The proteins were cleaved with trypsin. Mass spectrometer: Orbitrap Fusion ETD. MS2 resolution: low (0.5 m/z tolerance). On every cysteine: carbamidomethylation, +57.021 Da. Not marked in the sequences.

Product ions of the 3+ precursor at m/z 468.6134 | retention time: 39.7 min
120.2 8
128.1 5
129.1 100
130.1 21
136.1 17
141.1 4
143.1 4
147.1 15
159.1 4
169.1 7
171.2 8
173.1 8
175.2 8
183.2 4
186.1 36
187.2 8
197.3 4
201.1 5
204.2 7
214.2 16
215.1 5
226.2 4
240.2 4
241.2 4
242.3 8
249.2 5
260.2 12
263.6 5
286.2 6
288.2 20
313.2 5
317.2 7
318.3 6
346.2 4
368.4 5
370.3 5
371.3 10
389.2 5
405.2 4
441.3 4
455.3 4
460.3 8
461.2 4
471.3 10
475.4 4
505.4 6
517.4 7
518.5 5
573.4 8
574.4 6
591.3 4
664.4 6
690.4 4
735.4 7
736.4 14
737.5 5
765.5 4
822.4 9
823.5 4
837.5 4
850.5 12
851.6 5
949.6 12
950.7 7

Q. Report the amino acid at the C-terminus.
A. K = lysine.

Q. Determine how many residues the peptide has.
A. Number of residues: 12.

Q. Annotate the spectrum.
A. y1 (147.1); y2 (260.2); y3 (389.2); y4 (517.4); y5 (664.4); y6 (735.4); y6^2+ (368.4); y7 (850.5); y8 (949.6); y8^2+ (475.4); b2 (242.3); b4 (455.3); y1-H2O (129.1); a2 (214.2); F immonium (120.2); y7 13C (851.6); y8 13C (950.7)

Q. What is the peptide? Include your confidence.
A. LKNVVDAFKELK
Confidence in the match: 99%